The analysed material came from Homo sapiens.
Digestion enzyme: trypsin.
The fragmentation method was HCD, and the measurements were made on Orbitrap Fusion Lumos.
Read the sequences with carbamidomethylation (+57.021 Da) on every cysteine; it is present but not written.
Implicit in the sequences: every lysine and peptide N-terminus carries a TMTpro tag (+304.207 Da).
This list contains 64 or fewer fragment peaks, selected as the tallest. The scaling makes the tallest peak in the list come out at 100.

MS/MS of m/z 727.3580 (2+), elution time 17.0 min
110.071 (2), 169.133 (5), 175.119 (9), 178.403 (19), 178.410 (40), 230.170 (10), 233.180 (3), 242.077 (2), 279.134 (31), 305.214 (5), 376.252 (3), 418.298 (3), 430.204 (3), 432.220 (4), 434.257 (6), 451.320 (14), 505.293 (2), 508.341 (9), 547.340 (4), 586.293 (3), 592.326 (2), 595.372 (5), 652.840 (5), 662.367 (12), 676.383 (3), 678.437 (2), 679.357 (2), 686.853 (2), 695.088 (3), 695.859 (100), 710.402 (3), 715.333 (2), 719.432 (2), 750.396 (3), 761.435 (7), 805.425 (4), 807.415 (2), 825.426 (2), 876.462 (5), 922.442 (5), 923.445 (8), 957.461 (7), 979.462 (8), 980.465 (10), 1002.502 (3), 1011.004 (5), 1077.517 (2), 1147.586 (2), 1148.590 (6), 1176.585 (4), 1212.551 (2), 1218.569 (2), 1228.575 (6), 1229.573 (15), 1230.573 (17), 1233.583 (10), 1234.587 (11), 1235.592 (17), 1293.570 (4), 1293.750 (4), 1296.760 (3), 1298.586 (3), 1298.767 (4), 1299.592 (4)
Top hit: AESSAGDGPVPY
Confidence: 90%
Theoretical neutral mass: 1452.7057 Da
Precursor mass error: -2.9 ppm
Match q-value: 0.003
Source protein: Protein TANC1 (TANC1, Q9C0D5)
Residues: 288-299
Fragment annotation: y2 at 279.134, b1 at 376.252, b2 at 505.293, b3 at 592.326, b4 at 679.357, b5 at 750.396, b6 at 807.415, b7 at 922.442, b8 at 979.462, intact tag at 305.214